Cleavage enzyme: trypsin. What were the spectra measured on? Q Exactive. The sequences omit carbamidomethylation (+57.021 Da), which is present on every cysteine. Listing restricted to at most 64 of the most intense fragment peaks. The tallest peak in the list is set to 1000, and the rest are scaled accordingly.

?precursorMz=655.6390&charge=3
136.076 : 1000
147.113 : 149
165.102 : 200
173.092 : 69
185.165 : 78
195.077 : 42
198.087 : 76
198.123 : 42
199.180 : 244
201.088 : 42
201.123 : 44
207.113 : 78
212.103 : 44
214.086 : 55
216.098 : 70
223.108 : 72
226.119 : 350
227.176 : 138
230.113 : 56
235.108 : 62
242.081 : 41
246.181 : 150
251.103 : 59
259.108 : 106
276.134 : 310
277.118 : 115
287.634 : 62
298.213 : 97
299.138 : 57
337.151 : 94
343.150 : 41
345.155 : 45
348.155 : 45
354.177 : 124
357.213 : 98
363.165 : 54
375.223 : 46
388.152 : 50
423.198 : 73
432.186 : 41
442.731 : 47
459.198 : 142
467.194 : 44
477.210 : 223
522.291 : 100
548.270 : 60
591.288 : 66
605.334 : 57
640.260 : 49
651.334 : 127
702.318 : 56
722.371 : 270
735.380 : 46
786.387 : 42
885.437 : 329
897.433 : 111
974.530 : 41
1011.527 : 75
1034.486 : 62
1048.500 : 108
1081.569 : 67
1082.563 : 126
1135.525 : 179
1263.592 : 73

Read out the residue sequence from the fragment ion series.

In neutral form, the 3+ precursor at m/z 655.6390 has a mass of 1963.895 Da.

For the y series, read from the C-terminus and start from water plus a proton (19.018):
y1 147.113: +128.095 = K
y2 246.181: +99.068 = V
y3 375.223: +129.042 = E
y4 522.291: +147.068 = F
y5 651.334: +129.043 = E
y6 722.371: +71.037 = A
y7 885.437: +163.066 = Y
y8 1048.500: +163.063 = Y
y9 1135.525: +87.025 = S
y10 1263.592: +128.067 = Q
Final y -> MH+: 701.31 = a gap, not read here

b series, N-terminal end first, starting from the mass of a proton (1.007):
b2 276.134: +275.127 = perhaps F + Q, or K + M(+15.99) (order unknown)
b3 363.165: +87.031 = S
b4 477.210: +114.045 = N
b6 702.318: +225.108 = perhaps P + Q (order unknown)

From these steps alone: (275.127 Da)SN(225.108 Da)QSYYAEFEVK.

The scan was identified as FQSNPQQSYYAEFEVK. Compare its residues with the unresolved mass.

Gap 275.127 -> FQ (275.127)
Gap 225.108 -> PQ (225.111)
Whole peptide: calculated 1963.895 Da, measured 1963.895.

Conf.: 0.99
Matched peaks:
Y immonium: 136.076
y1: 147.113
int. AE-CO: 173.092
int. QS-H2O: 198.087
int. PQ-CO: 198.123
int. AE: 201.088
int. YA-CO: 207.113
int. NP: 212.103
int. QS: 216.098
int. SY-CO: 223.108
int. PQ: 226.119
int. YA: 235.108
y2: 246.181
int. SY: 251.103
b2-NH3: 259.108
b2: 276.134
int. EF: 277.118
b3-H2O: 345.155
int. AEF: 348.155
int. PQQ: 354.177
y3-H2O: 357.213
b3: 363.165
y3: 375.223
b4-H2O: 459.198
b4: 477.210
y4: 522.291
y5: 651.334
b6: 702.318
y6: 722.371
y7: 885.437
y8: 1048.500
y9: 1135.525
y10: 1263.592